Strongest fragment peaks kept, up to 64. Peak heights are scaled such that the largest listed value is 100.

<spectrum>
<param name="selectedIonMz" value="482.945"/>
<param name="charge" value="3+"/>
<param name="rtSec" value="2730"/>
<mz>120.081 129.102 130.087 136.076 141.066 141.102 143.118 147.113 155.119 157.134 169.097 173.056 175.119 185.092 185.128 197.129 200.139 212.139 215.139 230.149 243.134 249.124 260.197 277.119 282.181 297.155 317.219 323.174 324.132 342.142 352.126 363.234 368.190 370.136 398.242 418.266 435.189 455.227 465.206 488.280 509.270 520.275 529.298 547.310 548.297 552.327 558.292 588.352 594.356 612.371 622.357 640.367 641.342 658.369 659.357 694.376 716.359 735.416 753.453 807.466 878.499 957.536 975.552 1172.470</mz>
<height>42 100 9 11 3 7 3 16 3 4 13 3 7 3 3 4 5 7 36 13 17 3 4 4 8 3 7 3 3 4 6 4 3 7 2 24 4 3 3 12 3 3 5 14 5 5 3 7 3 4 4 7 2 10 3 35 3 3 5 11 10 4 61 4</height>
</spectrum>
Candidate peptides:
  LETKPAIFETGIK, probability 99%
Modified residues: none | Monoisotopic mass: 1445.8130 Da | Share of listed intensity explained: 81% | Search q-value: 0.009 | Specificity: one end was not made by the enzyme | Stretches of unproven order: L1-E2
Ion assignments: Imm-F at 120.08; y1-18 at 129.10; y1-17 at 130.09; internal PA-28 at 141.10; y1 at 147.11; internal AI-28 at 157.13; internal PA at 169.10; internal AI at 185.13; internal TK-18 at 212.14; a2 at 215.14; internal TK at 230.15; b2 at 243.13; internal FE-28 at 249.12; y2 at 260.20; internal FE at 277.12; internal PAI at 282.18; y3 at 317.22; internal TKPA at 398.24; y4 at 418.27; internal FETG at 435.19; y9^2 at 488.28; y5-18 at 529.30; y5 at 547.31; y10^2 at 552.33; internal PAIFE at 558.29; a6 at 612.37; b6-18 at 622.36; b6 at 640.37; y12-18^2 at 658.37; y6 at 694.38; b7 at 753.45; y7 at 807.47; y8 at 878.50; y9-18 at 957.54; y9 at 975.55

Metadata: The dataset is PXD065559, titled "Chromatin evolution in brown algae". The study surveys histone post-translational modifications across brown algae and an outgroup to trace chromatin evolution. Histones from fertile gametophytes of several species were profiled by mass spectrometry to identify modifications, alongside ChIP-seq and RNA-seq. The protease used was trypsin. The fragmentation method was HCD.